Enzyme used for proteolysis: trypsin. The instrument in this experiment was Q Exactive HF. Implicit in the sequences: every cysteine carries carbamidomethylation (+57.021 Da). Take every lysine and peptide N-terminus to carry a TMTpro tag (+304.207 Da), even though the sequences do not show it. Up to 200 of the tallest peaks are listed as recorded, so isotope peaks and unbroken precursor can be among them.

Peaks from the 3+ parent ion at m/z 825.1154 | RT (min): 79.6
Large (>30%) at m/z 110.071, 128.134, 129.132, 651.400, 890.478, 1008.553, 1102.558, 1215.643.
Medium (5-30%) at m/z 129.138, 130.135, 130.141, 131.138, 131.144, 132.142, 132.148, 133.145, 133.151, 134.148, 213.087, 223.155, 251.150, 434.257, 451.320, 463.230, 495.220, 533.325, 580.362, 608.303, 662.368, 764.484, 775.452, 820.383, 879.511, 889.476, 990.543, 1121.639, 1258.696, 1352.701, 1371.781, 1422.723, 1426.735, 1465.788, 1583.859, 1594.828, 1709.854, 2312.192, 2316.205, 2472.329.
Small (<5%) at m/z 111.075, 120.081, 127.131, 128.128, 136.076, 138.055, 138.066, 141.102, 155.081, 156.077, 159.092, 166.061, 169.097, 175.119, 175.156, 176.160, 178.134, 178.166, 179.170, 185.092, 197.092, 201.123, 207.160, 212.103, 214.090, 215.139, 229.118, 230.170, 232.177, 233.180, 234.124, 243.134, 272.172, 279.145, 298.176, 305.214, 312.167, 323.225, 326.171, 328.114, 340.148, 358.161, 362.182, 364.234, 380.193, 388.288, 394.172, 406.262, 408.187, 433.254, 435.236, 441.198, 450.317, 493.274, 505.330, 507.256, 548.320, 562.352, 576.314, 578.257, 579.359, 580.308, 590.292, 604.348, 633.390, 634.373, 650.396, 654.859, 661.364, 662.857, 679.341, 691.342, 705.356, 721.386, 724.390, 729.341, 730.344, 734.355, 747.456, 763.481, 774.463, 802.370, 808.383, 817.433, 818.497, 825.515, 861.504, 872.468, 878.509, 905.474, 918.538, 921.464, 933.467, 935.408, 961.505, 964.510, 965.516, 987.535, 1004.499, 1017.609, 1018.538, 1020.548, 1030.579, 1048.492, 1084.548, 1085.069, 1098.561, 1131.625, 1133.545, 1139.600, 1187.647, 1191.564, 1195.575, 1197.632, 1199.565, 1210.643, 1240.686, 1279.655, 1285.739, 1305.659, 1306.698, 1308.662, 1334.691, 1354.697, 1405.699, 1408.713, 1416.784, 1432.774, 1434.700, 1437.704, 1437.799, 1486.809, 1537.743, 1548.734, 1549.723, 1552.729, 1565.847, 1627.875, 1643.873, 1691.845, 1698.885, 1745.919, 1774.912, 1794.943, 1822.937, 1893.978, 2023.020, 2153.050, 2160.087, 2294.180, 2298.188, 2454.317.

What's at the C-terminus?
Lysine, symbol K.

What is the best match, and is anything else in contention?
EVELDPDIHLEDIAEK
Certainty: very high

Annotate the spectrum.
451.32 [y1], 580.36 [y2], 651.40 [y3], 764.48 [y4], 879.51 [y5], 1008.55 [y6], 1121.64 [y7], 1258.70 [y8], 1371.78 [y9], 1486.81 [y10], 1583.86 [y11], 1698.89 [y12], 1020.55 [y15^2], 434.26 [b1], 533.33 [b2], 662.37 [b3], 775.45 [b4], 890.48 [b5], 987.54 [b6], 1102.56 [b7], 1215.64 [b8], 1352.70 [b9], 1465.79 [b10], 1594.83 [b11], 1709.85 [b12], 1822.94 [b13], 1893.98 [b14], 2023.02 [b15], 562.35 [y2-18], 633.39 [y3-18], 747.46 [y4-17], 861.50 [y5-18], 990.54 [y6-18], 1240.69 [y8-18], 1565.85 [y11-18], 1794.94 [y13-17], 872.47 [b5-18], 1084.55 [b7-18], 1197.63 [b8-18], 1334.69 [b9-18], 724.39 [b10-18^2], 1691.85 [b12-18], 406.26 [a1], 505.33 [a2], 634.37 [a3], 1187.65 [a8], 1437.80 [a10], 185.09 [int DP-28], 201.12 [int VE-28], 213.09 [int DP], 215.14 [int EL-28], 223.16 [int IH-28], 229.12 [int VE], 243.13 [int EL], 251.15 [int IH], 326.17 [int LDP], 328.11 [int DPD], 340.15 [int ELD-18], 358.16 [int ELD], 362.18 [int HLE-18], 364.23 [int IHL], 380.19 [int HLE], 441.20 [int LDPD], 463.23 [int PDIH], 493.27 [int IHLE], 495.22 [int HLED], 576.31 [int PDIHL], 705.36 [int PDIHLE], 110.07 [imm(H)], 305.21 [intact tag], 127.13 [tag reporter], 128.13 [tag reporter], 128.13 [tag reporter], 129.13 [tag reporter], 129.14 [tag reporter], 130.14 [tag reporter], 130.14 [tag reporter], 131.14 [tag reporter], 131.14 [tag reporter], 132.14 [tag reporter], 132.15 [tag reporter], 133.15 [tag reporter], 133.15 [tag reporter], 134.15 [tag reporter], 111.08 [imm(H) isotope], 214.09 [int DP isotope]

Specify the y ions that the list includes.
y1, y2, y3, y4, y5, y6, y7, y8, y9, y10, y11, y12 and y15.

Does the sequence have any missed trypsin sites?
None.

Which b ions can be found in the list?
b1, b2, b3, b4, b5, b6, b7, b8, b9, b10, b11, b12, b13, b14 and b15.